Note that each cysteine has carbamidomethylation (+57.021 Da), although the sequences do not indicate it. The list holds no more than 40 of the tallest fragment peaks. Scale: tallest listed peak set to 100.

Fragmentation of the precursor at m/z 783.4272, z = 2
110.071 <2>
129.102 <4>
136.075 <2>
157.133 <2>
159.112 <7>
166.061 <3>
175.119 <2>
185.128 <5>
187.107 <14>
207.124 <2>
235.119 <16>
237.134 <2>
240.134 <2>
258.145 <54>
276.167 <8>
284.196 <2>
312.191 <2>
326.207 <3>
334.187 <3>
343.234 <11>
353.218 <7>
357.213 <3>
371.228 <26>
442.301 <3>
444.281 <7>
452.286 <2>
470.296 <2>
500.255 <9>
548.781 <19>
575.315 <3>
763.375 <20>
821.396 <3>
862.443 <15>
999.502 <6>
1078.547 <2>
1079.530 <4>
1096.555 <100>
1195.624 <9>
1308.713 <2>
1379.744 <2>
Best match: SVALVPHVGMGLETR [firm, 99%]
Modifications: none; Molecular formula: C68H116N20O20S; Calculated mass: 1564.8395 Da; Mass error: +0.2 ppm; Matched intensity: 93%; Bond coverage: 10 of 14; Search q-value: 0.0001; Neutral mass: 1564.840 Da; Order not fixed by the main ion series: S1-V2, G9-M10, G11-E13
Assigned peaks:
110.071,H immonium
157.133,int(AL-CO)
159.112,a2
175.119,y1
185.128,int(AL)
187.107,b2
207.124,int(PH-CO)
235.119,int(PH)
237.134,int(HV)
240.134,b3-H2O
258.145,b3
276.167,y2
284.196,int(VAL)
334.187,int(VPH)
343.234,a4
353.218,b4-H2O
371.228,b4
442.301,a5
452.286,b5-H2O
470.296,b5
500.255,y9++
548.781,y10++
575.315,y5
763.375,y7
862.443,y8
999.502,y9
1078.547,y10-H2O
1079.530,y10-NH3
1096.555,y10
1195.624,y11
1308.713,y12
1379.744,y13

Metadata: Species in the dataset: Aedes aegypti and Dengue virus. The enzyme used for digestion was trypsin.